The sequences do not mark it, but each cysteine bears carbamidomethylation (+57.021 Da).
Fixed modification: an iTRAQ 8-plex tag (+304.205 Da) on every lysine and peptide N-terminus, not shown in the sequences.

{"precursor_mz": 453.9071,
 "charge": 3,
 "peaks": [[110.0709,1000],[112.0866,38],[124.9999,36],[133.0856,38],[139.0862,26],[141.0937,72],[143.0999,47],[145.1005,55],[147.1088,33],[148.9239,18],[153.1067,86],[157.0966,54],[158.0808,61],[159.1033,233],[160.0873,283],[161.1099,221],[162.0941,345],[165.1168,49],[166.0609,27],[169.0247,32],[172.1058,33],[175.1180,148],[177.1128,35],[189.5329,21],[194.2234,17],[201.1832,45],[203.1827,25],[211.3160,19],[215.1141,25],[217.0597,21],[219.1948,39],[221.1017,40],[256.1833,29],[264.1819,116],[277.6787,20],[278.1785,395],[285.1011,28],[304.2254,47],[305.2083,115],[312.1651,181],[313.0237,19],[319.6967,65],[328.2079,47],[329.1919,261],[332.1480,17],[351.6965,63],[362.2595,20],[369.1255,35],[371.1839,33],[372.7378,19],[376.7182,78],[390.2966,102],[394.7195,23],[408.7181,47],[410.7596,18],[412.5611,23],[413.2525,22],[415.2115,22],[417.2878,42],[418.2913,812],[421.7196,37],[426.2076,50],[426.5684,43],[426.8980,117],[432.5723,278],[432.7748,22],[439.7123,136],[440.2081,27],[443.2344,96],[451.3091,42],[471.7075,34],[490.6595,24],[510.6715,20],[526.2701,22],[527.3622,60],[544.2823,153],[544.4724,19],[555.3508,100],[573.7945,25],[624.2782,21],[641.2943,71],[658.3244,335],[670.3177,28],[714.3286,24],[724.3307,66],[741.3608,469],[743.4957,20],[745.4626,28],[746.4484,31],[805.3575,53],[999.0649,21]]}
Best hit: LHM(ox)NTNPGR, very strong, 99%
Modified residues: oxidation on M3
Formula: C49[13C]7H94N19[15N]O17S
Theoretical neutral mass: 1358.7032 Da
Precursor error: -2.7 ppm
Order not shown by the fragments: P7-G8
Assignments:
- 110.07: immonium H
- 418.29: b(1)
- 741.36: y(7)-64
- 278.18: b(2)^2+
- 658.32: y(6)
- 432.57: parent-64^3+
- 329.19: y(3)
- 312.17: y(3)-17
- 544.28: y(5)
- 175.12: y(1)
- 439.71: y(8)-64^2+
- 305.21: intact tag
- 390.30: a(1)
- 555.35: b(2)
- 443.23: y(4)
- 641.29: y(6)-17
- 351.70: b(3)^2+
- 527.36: a(2)
- 805.36: y(7)
- 426.21: y(4)-17
- 408.72: b(4)^2+
- 112.09: immonium R-17
- 471.71: y(8)^2+
- 285.10: int. HM(ox)
- 440.21: y(8)-64^2+ M+1
- 215.11: y(2)-17
- 526.27: y(5)-18

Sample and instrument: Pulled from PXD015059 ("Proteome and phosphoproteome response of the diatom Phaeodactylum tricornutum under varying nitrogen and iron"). Source organism: Phaeodactylum tricornutum. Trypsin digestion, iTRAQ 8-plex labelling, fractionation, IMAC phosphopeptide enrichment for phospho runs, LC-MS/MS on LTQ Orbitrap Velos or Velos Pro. Sample conditions: material: cells; fraction: fraction 2. Spectrometer: LTQ Orbitrap Velos.